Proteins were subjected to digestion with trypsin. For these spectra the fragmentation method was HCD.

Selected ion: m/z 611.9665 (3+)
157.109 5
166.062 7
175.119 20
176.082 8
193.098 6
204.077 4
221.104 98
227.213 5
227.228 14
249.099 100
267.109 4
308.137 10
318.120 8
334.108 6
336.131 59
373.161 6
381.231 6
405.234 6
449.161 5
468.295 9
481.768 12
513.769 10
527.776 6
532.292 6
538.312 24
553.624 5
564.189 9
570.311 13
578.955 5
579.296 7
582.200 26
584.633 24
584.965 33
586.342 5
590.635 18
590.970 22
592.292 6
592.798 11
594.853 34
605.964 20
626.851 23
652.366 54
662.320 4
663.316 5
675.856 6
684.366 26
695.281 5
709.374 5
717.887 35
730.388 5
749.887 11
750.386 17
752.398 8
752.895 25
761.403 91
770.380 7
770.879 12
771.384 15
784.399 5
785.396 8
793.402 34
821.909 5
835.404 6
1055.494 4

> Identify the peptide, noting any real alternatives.
[Gln->pyro-Glu]-QHSMDILSNHRPLM[Oxidation]R [0.99]

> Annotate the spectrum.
{"249.099": "b2", "221.104": "a2", "761.403": "y13-CH4SO 2+", "336.131": "b3", "652.366": "y11-CH4SO 2+", "717.887": "y12-CH4SO 2+", "594.853": "y10-CH4SO 2+", "793.402": "y13 2+", "582.200": "b5", "684.366": "y11 2+", "538.312": "y9-CH4SO 2+", "626.851": "y10 2+", "590.970": "precursor-CH4SO 3+ isotope", "175.119": "y1", "605.964": "precursor-H2O 3+", "590.635": "precursor-CH4SO 3+", "750.386": "y12 2+ isotope", "570.311": "y9 2+", "481.768": "y8-CH4SO 2+", "749.887": "y12 2+", "513.769": "y8 2+", "308.137": "a3", "468.295": "y4-CH4SO", "564.189": "b5-H2O", "318.120": "b3-H2O", "675.856": "y11-NH3 2+", "334.108": "int SMD", "532.292": "y4", "695.281": "b6", "784.399": "y13-H2O 2+", "449.161": "b4-H2O", "157.109": "y1-H2O"}

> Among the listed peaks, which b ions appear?
b2, b3, b5 and b6.

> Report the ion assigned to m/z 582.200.
mz=582.200; ion=b5; description=the first 5 residues (QHSMD), charge 1+

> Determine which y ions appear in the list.
y1, y4, y8, y9, y10, y11, y12 and y13.